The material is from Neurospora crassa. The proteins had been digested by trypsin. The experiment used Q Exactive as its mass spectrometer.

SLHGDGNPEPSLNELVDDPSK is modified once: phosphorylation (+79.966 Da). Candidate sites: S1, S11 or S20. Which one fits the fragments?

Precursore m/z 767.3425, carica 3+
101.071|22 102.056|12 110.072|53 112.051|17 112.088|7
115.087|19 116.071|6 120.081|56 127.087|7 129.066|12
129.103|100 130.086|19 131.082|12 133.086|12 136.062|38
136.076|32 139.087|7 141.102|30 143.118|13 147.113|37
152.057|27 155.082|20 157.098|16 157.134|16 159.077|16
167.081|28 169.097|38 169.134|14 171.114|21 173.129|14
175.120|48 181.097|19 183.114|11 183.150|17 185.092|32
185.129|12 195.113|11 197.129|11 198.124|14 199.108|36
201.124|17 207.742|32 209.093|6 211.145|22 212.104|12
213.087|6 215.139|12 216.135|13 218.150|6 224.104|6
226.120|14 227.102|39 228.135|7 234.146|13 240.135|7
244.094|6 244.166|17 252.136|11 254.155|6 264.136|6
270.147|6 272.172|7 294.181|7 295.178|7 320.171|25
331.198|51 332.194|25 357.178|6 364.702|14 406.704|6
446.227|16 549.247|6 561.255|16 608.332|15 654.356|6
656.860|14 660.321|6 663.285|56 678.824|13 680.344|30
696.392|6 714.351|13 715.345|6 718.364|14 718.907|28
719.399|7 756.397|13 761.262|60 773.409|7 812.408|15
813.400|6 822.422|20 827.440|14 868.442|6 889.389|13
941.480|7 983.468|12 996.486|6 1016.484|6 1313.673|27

b7 at 761.262 and y12 at 1313.673 can be matched with the modification on S1, but not with it on S11. Evidence: y3 at 331.198, b7 at 761.262 and y12 at 1313.673. Fits S1. Does not fit S20. The position is S1, as in S[+79.9663]LHGDGNPEPSLNELVDDPSK.

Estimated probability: 0.99
Ion assignments:
imm E: 102.06
imm H: 110.07
y1-H2O: 129.10
y1-NH3: 130.09
y1: 147.11
y3-H2O²⁺: 157.10
b2-H3PO4: 183.11
y2-H2O: 216.14
y2: 234.15
b3-H3PO4: 320.17
y3: 331.20
LNE internal: 357.18
y4: 446.23
b6-H3PO4: 549.25
y5: 561.26
y6: 660.32
b7-H3PO4: 663.29
b7: 761.26
y7: 773.41
b9-H3PO4: 889.39
y9: 1016.48
y12: 1313.67